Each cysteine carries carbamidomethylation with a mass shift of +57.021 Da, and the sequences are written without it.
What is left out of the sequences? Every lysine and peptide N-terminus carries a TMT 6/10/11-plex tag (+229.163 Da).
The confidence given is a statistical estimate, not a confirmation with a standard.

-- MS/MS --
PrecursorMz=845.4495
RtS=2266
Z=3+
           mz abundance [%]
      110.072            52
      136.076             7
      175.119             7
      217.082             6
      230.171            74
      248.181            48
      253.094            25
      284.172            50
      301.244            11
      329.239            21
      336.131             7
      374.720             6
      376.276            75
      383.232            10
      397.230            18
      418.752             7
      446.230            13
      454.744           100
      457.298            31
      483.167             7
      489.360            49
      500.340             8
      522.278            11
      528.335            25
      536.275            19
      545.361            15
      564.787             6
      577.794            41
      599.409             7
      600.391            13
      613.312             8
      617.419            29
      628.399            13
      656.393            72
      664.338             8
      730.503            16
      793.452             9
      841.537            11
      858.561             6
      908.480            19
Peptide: VQAQHDYTATDTDELQLK, very likely
Modified residues: only the fixed ones; Formula: C104[13C]8H178N26[15N]2O38; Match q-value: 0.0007; Source protein: Myc box-dependent-interacting protein 1 (Bin1, O08539); Location: 520-537; Organism: Mus musculus; Residues the ladder does not order: T8-E14
Annotation: H immonium (110.072); Y immonium (136.076); internal TD (217.082); cleaved tag (230.171); internal HD (253.094); a1 (301.244); b1 (329.239); y1 (376.276); b5^2+ (397.230); b6-NH3^2+ (446.230); b6^2+ (454.744); b2 (457.298); y2 (489.360); a3 (500.340); b3 (528.335); b7^2+ (536.275); b8-H2O^2+ (577.794); y3-H2O (599.409); y3-NH3 (600.391); b9-H2O^2+ (613.312); y3 (617.419); a4 (628.399); b4 (656.393); y4 (730.503); b5 (793.452); y5-H2O (841.537); b6 (908.480)

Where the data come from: The sample derives from Mus musculus. Experimental condition: strain: C57BL/6 background; material: tibialis anterior muscle; health: mixed: healthy and Duchenne muscular dystrophy models; multiplexed genotypes: wild type, mdx, mdx52 (3 mice each); fraction: IEF fraction 40. Proteolytic enzyme: trypsin. The mass spectrometer used was Q Exactive, with HCD as the fragmentation method.